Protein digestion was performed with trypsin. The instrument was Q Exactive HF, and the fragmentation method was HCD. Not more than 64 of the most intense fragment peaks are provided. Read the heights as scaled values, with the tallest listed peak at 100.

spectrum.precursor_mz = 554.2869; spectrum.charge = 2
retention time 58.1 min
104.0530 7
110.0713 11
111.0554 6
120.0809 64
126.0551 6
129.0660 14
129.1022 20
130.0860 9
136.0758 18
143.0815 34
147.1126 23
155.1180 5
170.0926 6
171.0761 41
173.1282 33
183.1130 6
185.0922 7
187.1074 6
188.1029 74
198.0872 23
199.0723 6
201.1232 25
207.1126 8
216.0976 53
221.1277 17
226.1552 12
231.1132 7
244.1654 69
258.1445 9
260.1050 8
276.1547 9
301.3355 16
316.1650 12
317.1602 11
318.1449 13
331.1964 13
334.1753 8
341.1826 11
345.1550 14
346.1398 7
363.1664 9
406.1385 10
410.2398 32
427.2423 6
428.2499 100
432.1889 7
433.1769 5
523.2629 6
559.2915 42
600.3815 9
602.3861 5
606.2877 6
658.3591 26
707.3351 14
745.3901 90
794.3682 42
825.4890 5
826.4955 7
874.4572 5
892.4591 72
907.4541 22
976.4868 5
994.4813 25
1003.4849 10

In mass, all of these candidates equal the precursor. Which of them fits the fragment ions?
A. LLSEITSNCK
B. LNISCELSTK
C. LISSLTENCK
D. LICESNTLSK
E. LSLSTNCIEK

E. Matched b and y ions by option: 3 for A, 3 for B, 4 for C, 2 for D and 8 for E.

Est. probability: 0.99
Ions assigned: y7 (794.37), a2 (173.13), b2 (201.12), y9 (994.48), y1 (147.11), y8 (907.45), y1-H2O (129.10), y6 (707.34), y1-NH3 (130.09), y2 (276.15), y2-H2O (258.14), b2-H2O (183.11), y5 (606.29), y9-H2O (976.49)